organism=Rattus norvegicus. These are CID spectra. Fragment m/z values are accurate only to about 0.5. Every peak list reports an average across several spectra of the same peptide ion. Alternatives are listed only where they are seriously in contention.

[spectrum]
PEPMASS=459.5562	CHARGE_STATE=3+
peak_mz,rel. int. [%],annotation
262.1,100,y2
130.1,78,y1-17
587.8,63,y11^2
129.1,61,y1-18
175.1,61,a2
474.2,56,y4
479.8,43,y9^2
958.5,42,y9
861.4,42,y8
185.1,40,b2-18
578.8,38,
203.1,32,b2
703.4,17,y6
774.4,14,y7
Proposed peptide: TTESPSATKPDDK (prob. 0.99)
Monoisotopic mass: 1375.6467 Da
Share of listed intensity explained: 94%
Cleavages seen: 7 of 12
Protein: Microtubule-associated protein 6 (Map6, Q63560)
Residues: 587-599
Protein's organism: Rattus norvegicus
Residues whose order the peaks leave open: E3-S4, T8-K9, P10-D11, D12-K13